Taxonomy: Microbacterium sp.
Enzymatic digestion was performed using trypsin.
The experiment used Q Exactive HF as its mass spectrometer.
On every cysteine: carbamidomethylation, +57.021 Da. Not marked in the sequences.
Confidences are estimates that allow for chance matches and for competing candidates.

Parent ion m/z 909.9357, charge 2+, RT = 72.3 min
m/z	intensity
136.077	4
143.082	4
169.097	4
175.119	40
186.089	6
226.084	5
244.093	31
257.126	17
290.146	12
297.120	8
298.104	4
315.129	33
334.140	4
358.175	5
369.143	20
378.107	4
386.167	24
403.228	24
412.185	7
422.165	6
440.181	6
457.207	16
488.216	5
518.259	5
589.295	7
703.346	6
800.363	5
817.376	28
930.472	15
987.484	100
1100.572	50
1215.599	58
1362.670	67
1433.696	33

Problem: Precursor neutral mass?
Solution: 1817.857 Da, obtained as 2 × (m/z − 1.00728).

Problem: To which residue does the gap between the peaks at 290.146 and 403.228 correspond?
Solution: Here the gap is 113.082, a match for leucine or isoleucine (L/I) with its residue mass of 113.084.

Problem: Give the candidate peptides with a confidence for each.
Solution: AANEAFDLGLNNADIDR (near certain, 99%)

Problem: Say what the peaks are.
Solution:
987.484  y9
1362.670  y12
1215.599  y11
1100.572  y10
175.119  y1
1433.696  y13
315.129  internal ANE
244.093  internal NE
817.376  y7
403.228  y3
386.167  b4
369.143  b4-NH3
257.126  b3
457.207  b5
930.472  y8
290.146  y2
297.120  internal ANE-H2O
589.295  y5
440.181  b5-NH3
703.346  y6
186.089  internal AN
358.175  a4
226.084  internal NE-H2O
800.363  y7-NH3
518.259  y4
334.140  internal AFD
143.082  b2

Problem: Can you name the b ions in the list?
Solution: b2, b3, b4 and b5.

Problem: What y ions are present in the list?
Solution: y1, y2, y3, y4, y5, y6, y7, y8, y9, y10, y11, y12 and y13.

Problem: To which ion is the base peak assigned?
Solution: Peak m/z 987.484 -> y9: the last 9 residues (GLNNADIDR), charge 1+.